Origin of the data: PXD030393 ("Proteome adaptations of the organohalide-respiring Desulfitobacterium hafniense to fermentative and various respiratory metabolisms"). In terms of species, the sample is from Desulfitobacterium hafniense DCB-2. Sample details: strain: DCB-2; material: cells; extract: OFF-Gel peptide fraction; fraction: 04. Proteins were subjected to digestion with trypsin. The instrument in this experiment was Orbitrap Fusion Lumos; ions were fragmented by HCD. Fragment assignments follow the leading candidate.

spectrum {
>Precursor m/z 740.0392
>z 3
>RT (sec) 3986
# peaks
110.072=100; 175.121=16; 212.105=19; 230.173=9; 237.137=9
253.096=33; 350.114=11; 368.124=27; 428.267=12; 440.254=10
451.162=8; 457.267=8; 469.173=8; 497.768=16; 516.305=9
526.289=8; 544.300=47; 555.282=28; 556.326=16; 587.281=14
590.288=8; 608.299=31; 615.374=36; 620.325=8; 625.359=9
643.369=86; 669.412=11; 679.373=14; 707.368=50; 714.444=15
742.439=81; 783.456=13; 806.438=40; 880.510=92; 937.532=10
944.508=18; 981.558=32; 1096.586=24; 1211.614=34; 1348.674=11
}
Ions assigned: 110.072 -> immonium H, 880.510 -> y8-CH4SO, 643.369 -> b5-CH4SO, 742.439 -> b6-CH4SO, 707.368 -> b5, 544.300 -> b4-CH4SO, 806.438 -> b6, 1211.614 -> y11-CH4SO, 981.558 -> y9-CH4SO, 608.299 -> b4, 368.124 -> HDD internal, 1096.586 -> y10-CH4SO, 944.508 -> y8, 175.121 -> y1, 556.326 -> y5-CH4SO, 587.281 -> b9++, 679.373 -> a5, 783.456 -> y7-CH4SO, 428.267 -> y4-CH4SO, 669.412 -> y6-CH4SO, 1348.674 -> y12-CH4SO, 230.173 -> tag ion, 469.173 -> HDDT internal, 590.288 -> b4-H2O, 620.325 -> y5, 457.267 -> b3-CH4SO
Candidates, best first:
#1 [TMT6plex]-M[Oxidation]GSSVVHDDTPNIQGM[Oxidation]IR (0.90)
Molecular formula: C88[13C]4H153N26[15N]O32S2; Calculated monoisotopic mass: 2217.0721 Da; Mass error: +10.7 ppm; Share of listed intensity explained: 79%; Bonds covered: 7 of 17; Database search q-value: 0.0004; Protein match: Large ribosomal subunit protein uL30 (rpmD, B8G1Y4); Residues: 30-47; Species: Desulfitobacterium hafniense; Residues the ladder does not order: M1-S4, H7-D9, P11-I13, Q14-I17